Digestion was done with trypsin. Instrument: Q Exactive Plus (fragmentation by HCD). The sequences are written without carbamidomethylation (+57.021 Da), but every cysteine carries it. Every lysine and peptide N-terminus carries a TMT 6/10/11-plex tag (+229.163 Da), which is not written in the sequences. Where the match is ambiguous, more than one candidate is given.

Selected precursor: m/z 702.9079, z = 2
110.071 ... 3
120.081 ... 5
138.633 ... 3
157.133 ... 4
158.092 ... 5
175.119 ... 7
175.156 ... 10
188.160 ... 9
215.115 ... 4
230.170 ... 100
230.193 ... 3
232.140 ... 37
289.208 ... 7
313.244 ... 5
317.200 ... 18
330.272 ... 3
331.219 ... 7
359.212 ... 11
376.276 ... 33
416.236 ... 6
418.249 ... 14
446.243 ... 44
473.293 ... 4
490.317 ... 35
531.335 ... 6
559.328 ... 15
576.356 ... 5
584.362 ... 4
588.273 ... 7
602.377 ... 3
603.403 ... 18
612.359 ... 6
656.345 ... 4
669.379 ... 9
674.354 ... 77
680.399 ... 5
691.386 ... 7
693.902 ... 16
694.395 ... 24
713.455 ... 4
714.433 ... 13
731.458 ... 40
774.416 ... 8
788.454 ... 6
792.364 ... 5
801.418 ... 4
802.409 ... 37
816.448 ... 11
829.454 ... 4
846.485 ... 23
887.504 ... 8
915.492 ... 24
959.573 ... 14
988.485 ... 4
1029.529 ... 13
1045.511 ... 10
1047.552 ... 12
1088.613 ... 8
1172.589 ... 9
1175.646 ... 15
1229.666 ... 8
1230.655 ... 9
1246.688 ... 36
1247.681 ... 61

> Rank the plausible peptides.
SEIDQINK [0.99]

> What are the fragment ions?
intact tag 230.170, b4 674.354, b2 446.243, y4 731.458, b5 802.409, y2 490.317, y1 376.276, b6 915.492, p-NH3++ 694.395, y5 846.485, y3 603.403, b1 317.200, p-H2O++ 693.902, b3 559.328, a2 418.249, y6 959.573, y4-NH3 714.433, b7 1029.529, y7 1088.613, a6 887.504, a5 774.416, a1 289.208, a3 531.335, y5-NH3 829.454, b4-H2O 656.345, y2-NH3 473.293